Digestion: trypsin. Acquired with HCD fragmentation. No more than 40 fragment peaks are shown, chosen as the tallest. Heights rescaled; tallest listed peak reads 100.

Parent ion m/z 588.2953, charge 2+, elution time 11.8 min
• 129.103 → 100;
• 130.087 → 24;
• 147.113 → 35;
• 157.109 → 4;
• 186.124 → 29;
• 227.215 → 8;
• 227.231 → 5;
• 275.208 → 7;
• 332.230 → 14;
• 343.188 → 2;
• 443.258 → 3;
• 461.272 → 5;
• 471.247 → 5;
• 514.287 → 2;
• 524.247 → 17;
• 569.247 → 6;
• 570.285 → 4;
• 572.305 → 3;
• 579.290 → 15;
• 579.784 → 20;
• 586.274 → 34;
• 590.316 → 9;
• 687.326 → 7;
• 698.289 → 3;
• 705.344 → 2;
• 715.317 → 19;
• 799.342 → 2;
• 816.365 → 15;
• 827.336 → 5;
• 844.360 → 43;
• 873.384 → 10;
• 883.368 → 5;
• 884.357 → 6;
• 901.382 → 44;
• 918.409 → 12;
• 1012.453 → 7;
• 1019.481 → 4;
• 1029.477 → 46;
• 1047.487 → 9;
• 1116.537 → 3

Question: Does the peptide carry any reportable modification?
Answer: Modifications to report: none.

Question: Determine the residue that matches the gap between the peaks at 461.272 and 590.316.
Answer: Difference 129.044, in line with glutamate (E) (residue mass 129.043).

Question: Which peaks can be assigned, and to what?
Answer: y1-H2O = 129.103; y1-NH3 = 130.087; y1 = 147.113; internal GK = 186.124; y2 = 275.208; y3 = 332.230; b2 = 343.188; y4 = 461.272; b3 = 471.247; b4-NH3 = 569.247; y5-H2O = 572.305; parent-H2O 2+ = 579.290; parent-NH3 2+ = 579.784; b4 = 586.274; y5 = 590.316; y6-H2O = 687.326; b5-NH3 = 698.289; y6 = 705.344; b5 = 715.317; a6 = 816.365; b6-NH3 = 827.336; b6 = 844.360; a7 = 873.384; b7-H2O = 883.368; b7-NH3 = 884.357; b7 = 901.382; b8-NH3 = 1012.453; y8 = 1019.481; b8 = 1029.477

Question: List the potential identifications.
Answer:
- RWQDEEGKK | secure

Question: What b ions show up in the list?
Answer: b2, b3, b4, b5, b6, b7 and b8.